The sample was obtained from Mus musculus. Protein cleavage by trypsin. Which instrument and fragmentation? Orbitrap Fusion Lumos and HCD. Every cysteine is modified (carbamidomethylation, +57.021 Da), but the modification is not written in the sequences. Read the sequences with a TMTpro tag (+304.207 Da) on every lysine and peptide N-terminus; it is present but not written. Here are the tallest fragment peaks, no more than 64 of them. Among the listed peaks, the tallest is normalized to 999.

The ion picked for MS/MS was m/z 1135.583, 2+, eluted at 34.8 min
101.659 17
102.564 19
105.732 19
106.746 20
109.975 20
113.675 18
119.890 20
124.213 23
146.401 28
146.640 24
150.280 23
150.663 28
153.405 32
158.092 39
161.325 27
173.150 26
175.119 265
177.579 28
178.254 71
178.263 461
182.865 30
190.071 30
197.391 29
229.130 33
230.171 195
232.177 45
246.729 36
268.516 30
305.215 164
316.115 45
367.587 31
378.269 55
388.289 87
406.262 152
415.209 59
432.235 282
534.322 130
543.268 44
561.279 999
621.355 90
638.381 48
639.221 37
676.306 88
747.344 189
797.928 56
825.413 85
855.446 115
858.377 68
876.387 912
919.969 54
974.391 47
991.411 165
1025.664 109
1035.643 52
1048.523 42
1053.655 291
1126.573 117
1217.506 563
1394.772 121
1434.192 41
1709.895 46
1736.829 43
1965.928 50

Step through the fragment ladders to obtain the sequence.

A precursor at m/z 1135.583 with charge 2+ means a neutral mass of 2269.151 Da.

For the y series, read from the C-terminus and start from water plus a proton (19.018):
y1 175.119: +156.101 = R
y3 432.235: +257.116 = possibly A + W, or E + Q
y4 561.279: +129.044 = E
y5 676.306: +115.027 = D
y6 747.344: +71.038 = A
y7 876.387: +129.043 = E
y8 991.411: +115.024 = D
y10 1217.506: +226.095 = possibly E + P
y12 1736.829: +519.323 = possibly K(+304.21) + S
Step from the final y ion to the whole peptide (MH+): 533.33 = possibly Q + T, after taking off the terminal +304.21

For the b series, read from the N-terminus and start from a proton (1.007):
b1 406.262: +405.255 = T with the terminal +304.21
b2 534.322: +128.060 = Q
b3 621.355: +87.033 = S
b4 1053.655: +432.300 = K(+304.21)
b? 1394.772: +341.117 = an unread stretch
b? 1709.895: +315.123 = possibly E + W

These steps get as far as TQSK[gap 226.095]DEADE[gap 257.116]R, leaving the gaps open.

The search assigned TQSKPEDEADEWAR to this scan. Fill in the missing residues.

226.095 = PE (calculated 226.095)
257.116 = WA (calculated 257.116)
Whole peptide: calculated 2269.147 Da, measured 2269.151.

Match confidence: 0.99
Ions assigned:
- y4, 561.279
- y7, 876.387
- y10, 1217.506
- b4, 1053.655
- y3, 432.235
- y1, 175.119
- y6, 747.344
- y8, 991.411
- whole tag, 305.215
- b1, 406.262
- b2, 534.322
- b7, 1394.772
- prec-H2O++, 1126.573
- b10++, 855.446
- a4, 1025.664
- b3, 621.355
- y5, 676.306
- y11++, 825.413
- y7-H2O, 858.377
- y3-NH3, 415.209
- b9++, 797.928
- a1, 378.269
- b11++, 919.969
- b4-H2O, 1035.643
- y8-NH3, 974.391
- b10, 1709.895
- DEA internal, 316.115
- y4-H2O, 543.268
- y12, 1736.829
- b13++, 1048.523
- y1-NH3, 158.092
- y2-NH3, 229.130